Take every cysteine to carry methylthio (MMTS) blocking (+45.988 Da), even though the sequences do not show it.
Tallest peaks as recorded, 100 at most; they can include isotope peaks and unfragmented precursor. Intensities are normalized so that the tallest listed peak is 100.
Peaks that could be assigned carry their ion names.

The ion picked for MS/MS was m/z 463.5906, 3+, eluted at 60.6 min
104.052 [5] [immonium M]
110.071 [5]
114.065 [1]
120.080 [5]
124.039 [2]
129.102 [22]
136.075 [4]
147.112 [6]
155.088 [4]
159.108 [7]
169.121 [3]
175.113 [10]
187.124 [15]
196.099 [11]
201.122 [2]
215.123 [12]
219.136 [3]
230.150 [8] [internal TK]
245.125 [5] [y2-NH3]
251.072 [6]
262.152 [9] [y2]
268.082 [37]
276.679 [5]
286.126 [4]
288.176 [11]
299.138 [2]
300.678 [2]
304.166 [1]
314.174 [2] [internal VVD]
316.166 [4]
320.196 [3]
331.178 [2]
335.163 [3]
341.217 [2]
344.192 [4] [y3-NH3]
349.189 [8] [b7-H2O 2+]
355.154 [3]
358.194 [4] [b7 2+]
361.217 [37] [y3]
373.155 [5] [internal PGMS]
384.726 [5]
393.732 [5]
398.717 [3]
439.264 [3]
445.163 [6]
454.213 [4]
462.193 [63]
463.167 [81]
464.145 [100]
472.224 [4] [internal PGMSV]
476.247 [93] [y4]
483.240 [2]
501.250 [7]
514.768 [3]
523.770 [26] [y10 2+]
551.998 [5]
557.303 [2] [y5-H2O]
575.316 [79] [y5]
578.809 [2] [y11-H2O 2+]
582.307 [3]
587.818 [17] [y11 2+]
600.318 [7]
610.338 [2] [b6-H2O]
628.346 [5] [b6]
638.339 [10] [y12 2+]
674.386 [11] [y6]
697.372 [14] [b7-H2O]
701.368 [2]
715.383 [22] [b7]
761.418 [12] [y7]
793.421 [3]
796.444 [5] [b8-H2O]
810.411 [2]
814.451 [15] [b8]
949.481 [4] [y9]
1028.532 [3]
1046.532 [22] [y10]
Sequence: LTKPGMSVVDVSR
Confidence: 0.99
Runners-up: -
Matched intensity: 46%; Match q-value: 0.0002

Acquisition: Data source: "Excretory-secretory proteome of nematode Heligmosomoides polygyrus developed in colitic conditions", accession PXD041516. Species: Heligmosomoides polygyrus bakeri. Sample details: material: excretory-secretory products; time: L4 stage (6 days post infection). Enzyme: trypsin. Instrument of acquisition: LTQ Orbitrap Elite.